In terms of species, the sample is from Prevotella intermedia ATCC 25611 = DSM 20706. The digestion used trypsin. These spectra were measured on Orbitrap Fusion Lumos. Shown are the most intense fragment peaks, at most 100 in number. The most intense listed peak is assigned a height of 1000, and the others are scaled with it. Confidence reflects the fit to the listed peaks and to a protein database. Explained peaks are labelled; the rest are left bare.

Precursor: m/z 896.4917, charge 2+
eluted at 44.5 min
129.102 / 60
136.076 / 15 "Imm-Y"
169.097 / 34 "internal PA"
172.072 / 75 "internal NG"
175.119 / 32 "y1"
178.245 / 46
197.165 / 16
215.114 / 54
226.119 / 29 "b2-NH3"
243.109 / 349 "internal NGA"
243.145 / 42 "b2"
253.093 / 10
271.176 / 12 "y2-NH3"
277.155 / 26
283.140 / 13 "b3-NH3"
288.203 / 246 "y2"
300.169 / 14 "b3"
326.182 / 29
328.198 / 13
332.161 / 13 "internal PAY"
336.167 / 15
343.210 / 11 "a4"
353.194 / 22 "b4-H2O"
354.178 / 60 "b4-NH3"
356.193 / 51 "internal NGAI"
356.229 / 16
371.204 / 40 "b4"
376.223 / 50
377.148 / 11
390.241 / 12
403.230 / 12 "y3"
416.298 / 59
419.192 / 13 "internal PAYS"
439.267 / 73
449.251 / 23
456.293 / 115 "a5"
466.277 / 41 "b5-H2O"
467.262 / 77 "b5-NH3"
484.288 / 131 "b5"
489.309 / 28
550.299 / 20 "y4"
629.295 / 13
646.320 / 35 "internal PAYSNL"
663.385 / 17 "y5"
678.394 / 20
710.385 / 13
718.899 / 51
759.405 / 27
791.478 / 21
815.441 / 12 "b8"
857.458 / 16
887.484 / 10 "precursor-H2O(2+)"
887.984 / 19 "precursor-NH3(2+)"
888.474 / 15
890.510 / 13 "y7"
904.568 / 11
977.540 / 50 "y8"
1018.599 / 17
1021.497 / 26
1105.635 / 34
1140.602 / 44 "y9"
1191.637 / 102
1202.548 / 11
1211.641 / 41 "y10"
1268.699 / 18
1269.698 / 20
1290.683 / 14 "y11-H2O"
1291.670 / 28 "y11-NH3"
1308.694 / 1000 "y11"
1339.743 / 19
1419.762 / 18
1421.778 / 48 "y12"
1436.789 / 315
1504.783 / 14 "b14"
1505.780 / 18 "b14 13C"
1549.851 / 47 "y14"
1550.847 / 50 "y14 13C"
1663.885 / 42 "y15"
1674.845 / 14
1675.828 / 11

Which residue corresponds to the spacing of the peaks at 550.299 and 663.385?
Between the peaks lies a gap of 113.086, matching leucine or isoleucine (L/I), for which the residue mass is 113.084.

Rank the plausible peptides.
KNGAIPAYSNLIFDLR
ID confidence: almost certain, 99%

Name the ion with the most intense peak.
For m/z 1308.694, the assignment is y11: the last 11 residues (PAYSNLIFDLR), charge 1+.

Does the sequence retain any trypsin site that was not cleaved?
The enzyme failed to cut after K1, giving a count of 1.

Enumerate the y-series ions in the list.
y1, y2, y3, y4, y5, y7, y8, y9, y10, y11, y12, y14 and y15.